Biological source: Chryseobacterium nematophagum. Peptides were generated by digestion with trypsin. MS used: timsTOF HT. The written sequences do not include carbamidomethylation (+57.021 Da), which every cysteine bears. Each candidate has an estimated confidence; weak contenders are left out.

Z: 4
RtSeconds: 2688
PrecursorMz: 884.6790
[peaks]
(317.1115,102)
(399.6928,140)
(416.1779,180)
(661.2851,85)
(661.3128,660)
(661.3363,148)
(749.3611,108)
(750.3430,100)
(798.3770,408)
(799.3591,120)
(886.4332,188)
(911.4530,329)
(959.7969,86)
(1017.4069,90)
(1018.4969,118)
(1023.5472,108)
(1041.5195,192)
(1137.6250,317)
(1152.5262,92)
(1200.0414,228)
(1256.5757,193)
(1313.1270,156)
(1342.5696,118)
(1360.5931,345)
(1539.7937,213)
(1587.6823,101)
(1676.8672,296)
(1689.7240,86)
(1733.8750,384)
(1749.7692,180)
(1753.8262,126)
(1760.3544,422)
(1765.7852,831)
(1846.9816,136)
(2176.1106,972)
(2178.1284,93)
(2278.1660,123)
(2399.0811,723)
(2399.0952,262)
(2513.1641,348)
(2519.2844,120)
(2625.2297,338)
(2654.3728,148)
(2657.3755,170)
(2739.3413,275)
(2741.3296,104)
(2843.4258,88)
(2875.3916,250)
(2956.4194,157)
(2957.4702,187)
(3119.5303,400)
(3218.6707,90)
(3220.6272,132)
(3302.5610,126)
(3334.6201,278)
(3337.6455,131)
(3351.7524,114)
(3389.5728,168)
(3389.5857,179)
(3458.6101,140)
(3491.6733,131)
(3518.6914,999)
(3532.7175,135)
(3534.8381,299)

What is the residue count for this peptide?
31 residues in total.

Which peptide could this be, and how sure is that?
* SNDVYDWHNKTPMTLGHSTVDLIIHPDNTSK, probability 99%

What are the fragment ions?
661.3128  y(6)+
798.3770  y(7)+ +H
399.6928  y(7)++
911.4530  y(8)+ +I
1137.6250  y(10)+ +LI
1539.7937  y(14)+
1676.8672  y(15)+ +H
1733.8750  y(16)+ +G
1846.9816  y(17)+ +L
2176.1106  y(20)+ +PMT
2519.2844  y(23)+ +NKT
2957.4702  y(26)+ +DWH
3334.6201  y(29)+ +DVY
317.1115  b(3)+ +SND
416.1779  b(4)+ +V
1017.4069  b(8)+
1360.5931  b(11)+ +NKT
1689.7240  b(14)+ +PMT
2399.0811  b(21)+
1200.0414  b(21)++
1256.5757  b(22)++ +L
2625.2297  b(23)+ +I
1313.1270  b(23)++
2875.3916  b(25)+ +IH
3302.5610  b(29)+
3389.5857  b(30)+ +S
1342.5696  b(11)-H2O+

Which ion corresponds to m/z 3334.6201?
m/z 3334.6201 is identified as y(29)+, representing the last 29 residues (DVYDWHNKTPMTLGHSTVDLIIHPDNTSK), charge 1+.